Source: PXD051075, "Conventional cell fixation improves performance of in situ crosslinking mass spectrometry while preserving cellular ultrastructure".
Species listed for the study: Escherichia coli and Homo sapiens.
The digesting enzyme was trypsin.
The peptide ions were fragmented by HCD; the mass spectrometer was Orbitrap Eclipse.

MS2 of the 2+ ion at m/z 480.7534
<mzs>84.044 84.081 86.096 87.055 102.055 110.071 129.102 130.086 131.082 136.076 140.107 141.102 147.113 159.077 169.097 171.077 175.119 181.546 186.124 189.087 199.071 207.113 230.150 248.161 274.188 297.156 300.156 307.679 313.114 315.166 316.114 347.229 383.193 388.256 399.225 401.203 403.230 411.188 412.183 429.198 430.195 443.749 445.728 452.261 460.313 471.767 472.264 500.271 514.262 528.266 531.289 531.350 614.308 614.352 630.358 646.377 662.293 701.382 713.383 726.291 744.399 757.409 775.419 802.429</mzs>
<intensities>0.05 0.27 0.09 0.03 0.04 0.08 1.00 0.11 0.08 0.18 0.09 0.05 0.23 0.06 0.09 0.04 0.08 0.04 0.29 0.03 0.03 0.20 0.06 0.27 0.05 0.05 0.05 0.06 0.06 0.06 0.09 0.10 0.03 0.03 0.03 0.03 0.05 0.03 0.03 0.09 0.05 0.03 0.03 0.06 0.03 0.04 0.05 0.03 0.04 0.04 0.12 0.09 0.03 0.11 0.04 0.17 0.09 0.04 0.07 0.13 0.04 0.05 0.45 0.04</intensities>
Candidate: SATSPEGK[Propionyl]K 40%
Matched peaks:
  84.044 immonium E-H2O
  84.081 immonium K-NH3
  102.055 immonium E
  129.102 y1-H2O
  130.086 y1-NH3
  131.082 a2
  147.113 y1
  159.077 b2
  307.679 y5 2+
  388.256 y3
  500.271 y4-NH3
  614.352 y5
  701.382 y6
  802.429 y7